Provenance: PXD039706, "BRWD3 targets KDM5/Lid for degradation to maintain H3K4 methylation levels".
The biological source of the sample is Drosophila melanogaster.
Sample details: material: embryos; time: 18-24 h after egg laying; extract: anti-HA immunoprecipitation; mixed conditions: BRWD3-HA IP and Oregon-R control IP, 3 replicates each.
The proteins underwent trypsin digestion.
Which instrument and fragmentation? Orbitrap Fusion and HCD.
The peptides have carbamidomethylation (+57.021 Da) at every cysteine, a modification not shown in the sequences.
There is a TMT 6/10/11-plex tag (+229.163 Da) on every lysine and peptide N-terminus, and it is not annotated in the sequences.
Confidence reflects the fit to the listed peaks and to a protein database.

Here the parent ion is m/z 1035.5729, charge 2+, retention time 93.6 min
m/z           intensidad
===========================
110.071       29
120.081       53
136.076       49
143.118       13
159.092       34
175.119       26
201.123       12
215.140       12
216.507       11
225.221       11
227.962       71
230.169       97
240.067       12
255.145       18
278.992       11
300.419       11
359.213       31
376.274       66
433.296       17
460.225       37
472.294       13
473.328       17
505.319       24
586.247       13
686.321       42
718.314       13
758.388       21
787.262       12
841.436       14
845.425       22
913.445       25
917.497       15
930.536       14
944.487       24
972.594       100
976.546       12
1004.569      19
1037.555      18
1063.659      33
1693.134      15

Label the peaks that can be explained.
m/z 376.274: y1
m/z 930.536: y5
m/z 359.213: b1
m/z 472.294: b2
m/z 758.388: b5
m/z 845.425: b6
m/z 944.487: b7
m/z 120.081: immonium F
m/z 230.169: whole tag

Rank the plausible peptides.
EINGDSVPVLM[Oxidation]FFK
Match confidence: 0.99

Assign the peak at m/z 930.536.
Peak m/z 930.536 -> y5: the last 5 residues (LMFFK), charge 1+.

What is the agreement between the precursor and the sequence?
By calculation the m/z is 1035.5709, which means an error of +1.9 ppm.

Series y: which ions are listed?
y1 and y5.